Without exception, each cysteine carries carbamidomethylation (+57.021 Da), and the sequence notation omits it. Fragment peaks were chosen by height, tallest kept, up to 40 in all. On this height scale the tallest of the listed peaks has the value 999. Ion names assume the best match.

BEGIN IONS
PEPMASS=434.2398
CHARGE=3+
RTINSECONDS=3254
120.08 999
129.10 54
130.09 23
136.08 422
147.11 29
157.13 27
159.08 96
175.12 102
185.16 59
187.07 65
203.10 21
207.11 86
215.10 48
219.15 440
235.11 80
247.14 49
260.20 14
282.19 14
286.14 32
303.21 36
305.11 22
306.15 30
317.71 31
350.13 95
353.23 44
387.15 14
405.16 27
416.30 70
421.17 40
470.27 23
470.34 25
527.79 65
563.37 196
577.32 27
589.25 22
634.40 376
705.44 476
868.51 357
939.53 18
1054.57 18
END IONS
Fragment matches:
175.12,y1 +R
303.21,y2 +K
416.30,y3 +L
563.37,y4 +F
282.19,y4²⁺
634.40,y5 +A
317.71,y5²⁺
705.44,y6 +A
353.23,y6²⁺
868.51,y7 +Y
939.53,y8 +A
470.27,y8²⁺
1054.57,y9 +N(+0.98)
527.79,y9²⁺
577.32,y10²⁺ +V
247.14,b2 +FV
219.15,a2
159.08,int(N(+0.98)A-CO)
187.07,int(N(+0.98)A)
207.11,int(AY-CO)
215.10,int(VN(+0.98))
235.11,int(AY)
286.14,int(VN(+0.98)A)
306.15,int(AYA)
350.13,int(N(+0.98)AY)
120.08,immonium F
136.08,immonium Y
Likeliest peptide: FVN(+0.98)AYAAFLKR
Certainty: 99%
Mods: deamidation on N3 | Elemental formula: C63H93N15O15 | Mass error: +0.0 ppm | Intensity explained: 92% | Backbone bonds with an ion: 10 of 10 | Protein match: 40S ribosomal protein S19 (SMACR_02105, A0A8S8ZGC6) | Position in protein: 15-25 | Taxon: Sordaria macrospora | Neutral mass: 1299.698 Da | Stretches of unproven order: none

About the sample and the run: Sample from Sordaria macrospora. Sample details: strain: R19027 (wild type); genotype: wild type; genome: PRJNA391581; material: mycelium; time: 7 days; medium: BMM liquid medium; method: trypsin digestion, pH 8. The protein sample was treated with trypsin for digestion.